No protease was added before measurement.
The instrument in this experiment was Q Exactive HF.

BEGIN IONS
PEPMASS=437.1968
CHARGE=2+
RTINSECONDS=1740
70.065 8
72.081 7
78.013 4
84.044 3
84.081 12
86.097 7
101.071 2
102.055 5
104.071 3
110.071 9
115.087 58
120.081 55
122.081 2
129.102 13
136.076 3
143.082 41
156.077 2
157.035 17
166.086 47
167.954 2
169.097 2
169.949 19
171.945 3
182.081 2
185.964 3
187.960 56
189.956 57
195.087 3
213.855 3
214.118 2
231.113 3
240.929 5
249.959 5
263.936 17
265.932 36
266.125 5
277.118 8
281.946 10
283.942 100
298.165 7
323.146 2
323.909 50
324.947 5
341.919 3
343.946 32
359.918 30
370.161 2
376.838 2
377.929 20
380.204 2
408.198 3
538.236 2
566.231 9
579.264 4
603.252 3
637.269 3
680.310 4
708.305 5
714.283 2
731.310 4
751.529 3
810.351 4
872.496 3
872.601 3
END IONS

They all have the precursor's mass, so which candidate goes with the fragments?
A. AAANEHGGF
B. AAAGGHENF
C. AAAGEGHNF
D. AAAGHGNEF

Candidate D: AAAGHGNEF.

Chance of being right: 99%
Peak labels: y1 at 166.086; y5 at 603.252; y7 at 731.310; b2 at 143.082; b3 at 214.118; b5 at 408.198; b7 at 579.264; b8 at 708.305; y2-H2O at 277.118; y7-NH3 at 714.283; a2 at 115.087; a5 at 380.204; a8 at 680.310; int(AGH) at 266.125; int(AGHG) at 323.146; immonium E-H2O at 84.044; immonium E at 102.055; immonium H at 110.071; immonium F at 120.081